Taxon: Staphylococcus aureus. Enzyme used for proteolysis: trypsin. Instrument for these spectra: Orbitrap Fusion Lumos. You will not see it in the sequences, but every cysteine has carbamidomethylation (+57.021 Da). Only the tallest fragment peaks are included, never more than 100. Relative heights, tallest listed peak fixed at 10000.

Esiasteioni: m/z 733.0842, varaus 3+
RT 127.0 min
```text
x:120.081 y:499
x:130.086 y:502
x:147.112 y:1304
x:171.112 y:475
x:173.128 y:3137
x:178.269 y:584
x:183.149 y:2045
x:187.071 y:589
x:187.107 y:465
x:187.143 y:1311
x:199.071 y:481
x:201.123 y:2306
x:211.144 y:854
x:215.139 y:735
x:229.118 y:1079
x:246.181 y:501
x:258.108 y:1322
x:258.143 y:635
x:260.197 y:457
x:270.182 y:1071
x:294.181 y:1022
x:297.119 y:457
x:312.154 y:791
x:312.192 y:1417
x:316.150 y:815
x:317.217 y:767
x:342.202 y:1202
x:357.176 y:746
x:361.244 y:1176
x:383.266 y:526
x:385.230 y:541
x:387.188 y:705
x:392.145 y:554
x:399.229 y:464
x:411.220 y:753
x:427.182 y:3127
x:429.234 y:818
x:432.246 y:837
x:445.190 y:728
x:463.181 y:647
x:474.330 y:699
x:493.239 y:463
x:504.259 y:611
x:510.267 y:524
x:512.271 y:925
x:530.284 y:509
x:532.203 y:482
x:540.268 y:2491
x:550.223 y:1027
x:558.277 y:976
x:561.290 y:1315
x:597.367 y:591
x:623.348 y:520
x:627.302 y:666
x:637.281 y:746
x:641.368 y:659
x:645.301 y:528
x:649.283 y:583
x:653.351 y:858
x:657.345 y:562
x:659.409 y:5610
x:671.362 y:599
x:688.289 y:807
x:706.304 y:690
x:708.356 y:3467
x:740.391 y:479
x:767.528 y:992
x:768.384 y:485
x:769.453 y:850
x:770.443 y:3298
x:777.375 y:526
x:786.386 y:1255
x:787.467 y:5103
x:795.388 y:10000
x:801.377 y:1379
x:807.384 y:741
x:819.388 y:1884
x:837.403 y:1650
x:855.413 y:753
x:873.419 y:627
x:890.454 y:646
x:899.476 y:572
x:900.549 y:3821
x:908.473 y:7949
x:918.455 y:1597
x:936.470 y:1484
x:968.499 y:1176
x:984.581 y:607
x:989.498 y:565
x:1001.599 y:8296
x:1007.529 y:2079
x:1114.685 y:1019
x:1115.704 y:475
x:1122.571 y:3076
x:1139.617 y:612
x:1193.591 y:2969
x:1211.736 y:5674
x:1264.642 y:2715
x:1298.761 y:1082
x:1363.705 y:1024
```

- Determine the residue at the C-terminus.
  That is lysine (K).

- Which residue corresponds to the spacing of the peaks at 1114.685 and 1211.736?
  Spacing 97.051 -> proline (P), residue mass 97.053.

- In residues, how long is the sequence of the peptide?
  It contains 20 residues.

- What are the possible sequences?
  ESLDLIDLSPITIQGQLTIK
Confidence: near certain, 99%

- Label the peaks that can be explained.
  147.112 = y1, 260.197 = y2, 361.244 = y3, 474.330 = y4, 659.409 = y6, 787.467 = y7, 900.549 = y8, 1001.599 = y9, 1114.685 = y10, 1211.736 = y11, 1298.761 = y12, 445.190 = b4, 558.277 = b5, 671.362 = b6, 786.386 = b7, 899.476 = b8, 130.086 = y1-NH3, 769.453 = y7-H2O, 770.443 = y7-NH3, 385.230 = y7-H2O(2+), 984.581 = y9-NH3, 597.367 = y11-H2O(2+), 641.368 = y12-NH3(2+), 199.071 = b2-H2O, 312.154 = b3-H2O, 427.182 = b4-H2O, 540.268 = b5-H2O, 653.351 = b6-H2O, 768.384 = b7-H2O, 968.499 = b9-H2O, 530.284 = a5, 294.181 = int PIT-H2O, 312.192 = int PIT, 316.150 = int SLD, 342.202 = int LDL, 429.234 = int SLDL

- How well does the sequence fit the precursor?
  Theoretical m/z = 733.0824, thus error = +2.5 ppm.

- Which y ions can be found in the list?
  y1, y2, y3, y4, y6, y7, y8, y9, y10, y11 and y12.

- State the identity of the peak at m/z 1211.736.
  m/z 1211.736 is y11: the last 11 residues (PITIQGQLTIK), charge 1+.